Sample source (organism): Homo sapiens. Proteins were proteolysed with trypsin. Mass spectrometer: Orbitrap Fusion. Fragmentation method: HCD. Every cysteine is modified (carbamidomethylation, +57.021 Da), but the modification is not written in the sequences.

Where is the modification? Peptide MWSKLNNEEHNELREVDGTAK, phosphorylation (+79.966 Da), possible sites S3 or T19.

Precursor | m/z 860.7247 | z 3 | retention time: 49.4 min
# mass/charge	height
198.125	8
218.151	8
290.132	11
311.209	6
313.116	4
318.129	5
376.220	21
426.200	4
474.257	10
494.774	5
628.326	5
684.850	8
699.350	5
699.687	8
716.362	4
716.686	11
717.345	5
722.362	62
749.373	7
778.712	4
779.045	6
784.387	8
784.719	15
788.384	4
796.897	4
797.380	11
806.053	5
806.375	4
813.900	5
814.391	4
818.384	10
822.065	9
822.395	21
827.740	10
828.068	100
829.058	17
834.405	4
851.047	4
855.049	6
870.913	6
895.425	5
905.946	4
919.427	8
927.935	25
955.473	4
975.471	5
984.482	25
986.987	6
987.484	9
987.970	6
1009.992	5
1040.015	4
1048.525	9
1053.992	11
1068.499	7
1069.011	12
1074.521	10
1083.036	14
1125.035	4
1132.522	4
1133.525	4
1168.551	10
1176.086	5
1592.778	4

MWS(+79.97)KLNNEEHNELREVDGTAK, with S3 as the site. Localization to S3 is in line with y4 at 376.220, y16^2 at 927.935 and y17^2 at 984.482; localization to T19 is not.

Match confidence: confident
Explained peaks:
mz,ion
218.151,y2
290.132,a2
318.129,b2
376.220,y4
494.774,y9^2
628.326,b5-H3PO4
684.850,y12^2
699.350,y18^3
699.687,y18^3 13C
749.373,y13^2
813.900,y14^2
828.068,precursor-H3PO4^3
855.049,precursor-NH3^3
870.913,y15^2
919.427,y16-NH3^2
927.935,y16^2
975.471,y17-H2O^2
984.482,y17^2
1040.015,y18-NH3^2
1048.525,y18^2
1053.992,b17-H3PO4^2
1083.036,y19-H3PO4^2
1168.551,b20-H3PO4^2
1176.086,y20-H3PO4^2